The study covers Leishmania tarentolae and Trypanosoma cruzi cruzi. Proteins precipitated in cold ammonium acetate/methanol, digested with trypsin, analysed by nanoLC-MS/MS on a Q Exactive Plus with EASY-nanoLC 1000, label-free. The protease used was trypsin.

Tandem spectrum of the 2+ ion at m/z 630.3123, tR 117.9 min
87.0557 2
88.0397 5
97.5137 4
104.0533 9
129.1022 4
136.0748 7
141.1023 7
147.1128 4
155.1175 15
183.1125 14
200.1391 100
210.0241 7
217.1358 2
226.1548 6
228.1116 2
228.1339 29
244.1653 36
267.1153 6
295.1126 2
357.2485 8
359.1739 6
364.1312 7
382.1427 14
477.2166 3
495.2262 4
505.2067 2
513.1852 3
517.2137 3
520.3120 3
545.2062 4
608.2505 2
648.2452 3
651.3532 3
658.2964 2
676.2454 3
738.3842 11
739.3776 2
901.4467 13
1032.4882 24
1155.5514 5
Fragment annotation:
- y1, 147.1128
- y2, 244.1653
- y3, 357.2485
- y4, 520.3120
- y5, 651.3532
- y6, 738.3842
- y7, 901.4467
- y8, 1032.4882
- b2, 228.1339
- b3, 359.1739
- y1-18, 129.1022
- y2-18, 226.1548
- b4-17, 505.2067
- a1, 87.0557
- a2, 200.1391
- int MY-28, 267.1153
- int MY, 295.1126
- int MYS-18, 364.1312
- int MYS, 382.1427
- int IMYS, 495.2262
- int MYSM, 513.1852
- int YSMY, 545.2062
- imm. M, 104.0533
- imm. Y, 136.0748
Candidate: NIMYSMYLPK, probability 99%
PTMs: none
Chemical formula: C58H90N12O15S2
Cleavages seen: 8 of 9
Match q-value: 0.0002
Precursor neutral mass: 1258.610 Da
Residues the ladder does not order: N1-I2